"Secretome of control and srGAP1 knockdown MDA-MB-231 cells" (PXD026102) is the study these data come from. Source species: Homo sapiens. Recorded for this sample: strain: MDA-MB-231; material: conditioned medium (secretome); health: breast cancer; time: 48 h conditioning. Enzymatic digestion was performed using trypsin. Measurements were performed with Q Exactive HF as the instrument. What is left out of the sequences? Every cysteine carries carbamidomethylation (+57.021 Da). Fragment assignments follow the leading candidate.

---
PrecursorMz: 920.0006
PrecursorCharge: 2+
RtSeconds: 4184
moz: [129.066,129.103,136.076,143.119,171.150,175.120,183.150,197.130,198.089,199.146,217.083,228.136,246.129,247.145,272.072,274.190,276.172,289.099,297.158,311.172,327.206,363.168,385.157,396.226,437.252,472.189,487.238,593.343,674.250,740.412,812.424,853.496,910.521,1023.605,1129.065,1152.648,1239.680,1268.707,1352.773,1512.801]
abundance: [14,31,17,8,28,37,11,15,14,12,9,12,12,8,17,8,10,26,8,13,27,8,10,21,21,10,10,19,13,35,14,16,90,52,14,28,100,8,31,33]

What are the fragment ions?
* 175.120 = y(1) +R
* 274.190 = y(2) +V
* 437.252 = y(3) +Y
* 593.343 = y(5) +GV
* 740.412 = y(6) +F
* 853.496 = y(7) +I
* 910.521 = y(8) +G
* 1023.605 = y(9) +L
* 1152.648 = y(10) +E
* 1239.680 = y(11) +S
* 1352.773 = y(12) +I
* 1512.801 = y(13) +C
* 199.146 = b(2) +VV
* 327.206 = b(3) +Q
* 487.238 = b(4) +C
* 812.424 = y(14)-NH3++
* 171.150 = a(2)
* 217.083 = internal SE
* 228.136 = internal VQ
* 289.099 = internal QC
* 136.076 = Imm-Y

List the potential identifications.
VVQCISELGIFGVYVR
Confidence: 99%

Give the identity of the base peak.
At m/z 1239.680 the ion is y(11), which denotes the last 11 residues (SELGIFGVYVR), charge 1+.